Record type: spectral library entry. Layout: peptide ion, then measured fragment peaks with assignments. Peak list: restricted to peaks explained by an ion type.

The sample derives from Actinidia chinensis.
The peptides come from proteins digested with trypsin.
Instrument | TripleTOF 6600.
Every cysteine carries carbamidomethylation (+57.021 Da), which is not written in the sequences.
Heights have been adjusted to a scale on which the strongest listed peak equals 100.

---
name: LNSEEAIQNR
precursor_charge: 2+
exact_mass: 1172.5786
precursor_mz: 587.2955
MZ: [228.1333, 289.1598, 417.2171, 530.3071, 578.7836, 601.3392, 627.2643, 644.2879, 730.3722, 740.3323, 859.4248, 885.4279, 928.4456, 946.4543, 1060.4967]
y: [33, 11, 27, 33, 17, 44, 11, 22, 49, 5, 49, 11, 5, 100, 16]
label: ["b2+", "y2+", "y3+", "y4+", "parent-NH3++", "y5+", "b6-NH3+", "b6+", "y6+", "b7-NH3+", "y7+", "b8+", "y8-H2O+", "y8+", "y9+"]
Certainty: high

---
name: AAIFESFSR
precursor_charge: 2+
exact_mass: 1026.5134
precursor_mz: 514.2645
MZ: [120.0813, 143.0799, 256.1634, 403.2302, 409.2138, 443.2299, 496.2477, 625.2936, 772.3615, 885.4495, 956.4733]
y: [8, 6, 9, 3, 4, 6, 15, 37, 100, 16, 6]
label: ["imm. F", "b2+", "b3+", "b4+", "y3+", "y7++", "y4+", "y5+", "y6+", "y7+", "y8+"]
Certainty: high

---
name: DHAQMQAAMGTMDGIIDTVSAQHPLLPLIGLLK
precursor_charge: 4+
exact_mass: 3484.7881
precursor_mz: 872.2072
MZ: [104.0522, 187.1457, 200.1051, 201.1256, 211.1438, 260.1922, 304.0976, 312.1588, 330.1693, 430.3014, 452.1937, 562.7256, 583.2336, 711.2755, 714.2773, 750.4709, 753.5259, 782.3301, 853.3620, 908.0333, 967.3681, 979.6957, 984.4066, 1041.4381, 1049.6510, 1076.7421, 1124.4629, 1142.4658, 1172.6790, 1213.7953, 1445.5549, 1499.9460, 1928.1617, 2213.3081, 2502.4255]
y: [61, 11, 11, 15, 26, 15, 26, 15, 18, 17, 29, 18, 22, 37, 18, 26, 48, 100, 15, 37, 15, 15, 88, 26, 22, 82, 24, 15, 22, 3, 11, 8, 81, 37, 15]
label: ["imm. M", "y3++", "int(AQ)", "int(TV)", "int(PL)", "y2+", "int(MDG)", "int(IDT-H2O)", "int(IDT)", "y4+", "b4+", "b11-H2O++", "b5+", "b6+", "b14-H2O++", "y14++", "y7+", "b7+", "b8+", "y17++", "b9-NH3+", "y9+", "b9+", "b10+", "y20++", "y10+", "b11-H2O+", "b11+", "y22++", "y11+", "b14+", "y14+", "y18+", "y21+", "y24+"]
Certainty: high